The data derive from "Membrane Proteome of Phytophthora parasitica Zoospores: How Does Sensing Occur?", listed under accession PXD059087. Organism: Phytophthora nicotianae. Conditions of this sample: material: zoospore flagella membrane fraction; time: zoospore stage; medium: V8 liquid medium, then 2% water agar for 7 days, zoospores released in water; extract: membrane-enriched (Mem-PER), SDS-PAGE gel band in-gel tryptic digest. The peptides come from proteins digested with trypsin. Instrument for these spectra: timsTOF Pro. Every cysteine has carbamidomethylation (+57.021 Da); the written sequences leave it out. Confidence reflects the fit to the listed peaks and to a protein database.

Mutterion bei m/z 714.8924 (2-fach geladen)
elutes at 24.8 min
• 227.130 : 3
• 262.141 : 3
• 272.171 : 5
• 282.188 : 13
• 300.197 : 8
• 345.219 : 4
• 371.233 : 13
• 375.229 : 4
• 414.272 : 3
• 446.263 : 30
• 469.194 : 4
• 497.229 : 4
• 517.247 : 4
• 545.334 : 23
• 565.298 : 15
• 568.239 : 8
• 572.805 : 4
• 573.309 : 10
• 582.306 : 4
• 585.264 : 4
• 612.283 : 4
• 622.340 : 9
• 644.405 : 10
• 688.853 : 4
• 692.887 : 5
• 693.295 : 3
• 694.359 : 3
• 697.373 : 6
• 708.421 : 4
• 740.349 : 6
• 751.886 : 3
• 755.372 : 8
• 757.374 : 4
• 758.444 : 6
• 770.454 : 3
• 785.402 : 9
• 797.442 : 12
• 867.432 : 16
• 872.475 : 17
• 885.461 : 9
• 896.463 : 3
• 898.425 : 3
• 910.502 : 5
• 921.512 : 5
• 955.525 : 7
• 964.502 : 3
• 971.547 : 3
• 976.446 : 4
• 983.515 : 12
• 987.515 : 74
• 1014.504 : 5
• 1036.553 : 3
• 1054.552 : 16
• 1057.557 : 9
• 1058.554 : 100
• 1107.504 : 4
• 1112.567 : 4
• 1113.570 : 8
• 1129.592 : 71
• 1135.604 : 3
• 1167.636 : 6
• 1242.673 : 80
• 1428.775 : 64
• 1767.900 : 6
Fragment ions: y(2) at 262.14, y(3) at 375.23, y(4) at 446.26, y(5) at 545.33, y(6) at 644.41, y(7) at 758.44, y(8) at 872.48, y(9) at 987.52, y(10) at 1058.55, y(11) at 1129.59, y(11)^2+ at 565.30, y(12) at 1242.67, b(3) at 300.20, b(4) at 371.23, b(10) at 983.52, b(11) at 1054.55, b(12) at 1167.64, y(11)-17 at 1112.57, b(9)-17 at 867.43, b(11)-18 at 1036.55, a(10) at 955.53, p at 1428.78
First choice: VSLAADNNVVAIDK
Confidence in the match: confident
Alternative assignments: -
Chemical formula: C61H105N17O22; Calculated monoisotopic mass: 1427.7620 Da; Precursor error: +5.8 ppm; Explained intensity: 72%; Bonds covered: 11 of 13; Measured neutral mass: 1427.770 Da; Order taken from the database: V1-S2, D13-K14